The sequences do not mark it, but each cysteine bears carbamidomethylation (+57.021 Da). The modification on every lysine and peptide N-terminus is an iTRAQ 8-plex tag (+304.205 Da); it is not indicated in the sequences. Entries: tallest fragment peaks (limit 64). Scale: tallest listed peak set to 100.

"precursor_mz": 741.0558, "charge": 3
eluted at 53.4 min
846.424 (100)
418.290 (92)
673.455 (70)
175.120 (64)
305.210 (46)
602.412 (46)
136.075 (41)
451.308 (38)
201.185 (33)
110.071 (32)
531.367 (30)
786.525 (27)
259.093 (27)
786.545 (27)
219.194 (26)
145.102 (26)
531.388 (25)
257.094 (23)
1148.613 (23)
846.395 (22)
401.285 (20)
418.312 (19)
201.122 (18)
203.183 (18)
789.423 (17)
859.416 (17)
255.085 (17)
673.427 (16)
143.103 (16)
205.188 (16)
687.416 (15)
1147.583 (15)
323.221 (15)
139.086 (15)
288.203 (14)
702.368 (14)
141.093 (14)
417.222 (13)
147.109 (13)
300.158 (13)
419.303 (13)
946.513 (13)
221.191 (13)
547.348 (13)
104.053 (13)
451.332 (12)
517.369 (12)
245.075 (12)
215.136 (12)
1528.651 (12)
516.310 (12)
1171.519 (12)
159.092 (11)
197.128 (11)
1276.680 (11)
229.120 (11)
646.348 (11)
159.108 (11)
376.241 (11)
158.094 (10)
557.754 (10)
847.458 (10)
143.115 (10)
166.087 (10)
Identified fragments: 175.120 = y(1)+, 288.203 = y(2)+, 401.285 = y(3)+, 516.310 = y(4)+, 702.368 = y(6)+, 789.423 = y(7)+, 846.424 = y(8)+, 418.290 = b(1)+, 531.388 = b(2)+, 602.412 = b(3)+, 673.455 = b(4)+, 786.545 = b(5)+, 1276.680 = b(9)+, 158.094 = y(1)-NH3+, 104.053 = M immonium, 305.210 = intact tag
Candidates:
1. LLAALMDDEVGSGEDLLR | very high, 99%
Theoretical neutral mass: 2220.1615 Da
Intensity explained: 41%
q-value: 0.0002
Protein match: Talin 2 (TLN2, A0ABI7ZL41)
Position in protein: 596-613
Neutral mass: 2220.146 Da
Residues whose order the peaks leave open: M6-E9, G13-E14

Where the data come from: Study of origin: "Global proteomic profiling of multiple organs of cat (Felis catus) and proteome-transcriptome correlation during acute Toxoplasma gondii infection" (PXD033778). Species: Felis catus. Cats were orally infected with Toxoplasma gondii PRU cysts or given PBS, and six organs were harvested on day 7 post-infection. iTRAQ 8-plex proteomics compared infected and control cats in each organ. Protease: trypsin. Acquisition was done on TripleTOF 5600.